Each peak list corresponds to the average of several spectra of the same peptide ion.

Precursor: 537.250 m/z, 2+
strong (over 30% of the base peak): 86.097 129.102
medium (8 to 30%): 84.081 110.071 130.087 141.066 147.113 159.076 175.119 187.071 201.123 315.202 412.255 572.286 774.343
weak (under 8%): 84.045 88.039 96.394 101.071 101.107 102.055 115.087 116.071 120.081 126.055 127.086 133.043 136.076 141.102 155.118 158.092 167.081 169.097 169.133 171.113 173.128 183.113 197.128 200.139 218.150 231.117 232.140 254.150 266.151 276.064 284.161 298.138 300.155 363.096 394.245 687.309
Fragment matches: 147.113 (y(1) +K) | 218.150 (y(2) +A) | 315.202 (y(3) +P) | 412.255 (y(4) +P) | 572.286 (y(5) +C[+57.0215]) | 687.309 (y(6) +D) | 774.343 (y(7) +S) | 187.071 (b(2) +AD) | 300.155 (b(3) +L) | 129.102 (y(1)-H2O) | 130.087 (y(1)-NH3) | 200.139 (y(2)-H2O) | 201.123 (y(2)-NH3) | 394.245 (y(4)-H2O) | 159.076 (a(2)) | 141.102 (PA-CO internal) | 169.097 (PA internal) | 266.151 (PPA internal) | 276.064 (DC[+57.0215] internal) | 363.096 (SDC[+57.0215] internal) | 84.081 (immonium K-NH3) | 86.097 (immonium L/I) | 88.039 (immonium D) | 101.107 (immonium K) | 133.043 (immonium C(cam))
Proposed sequence: ADLSDC[+57.0215]PPAK, probability 0.99
Chemical formula: C44H72N12O17S
Theoretical neutral mass: 1072.4859 Da
Bonds covered: 8 of 9
Order not fixed by the main ion series: A1-D2

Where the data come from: Source species: Escherichia coli. Tandem mass spectra were obtained by HCD.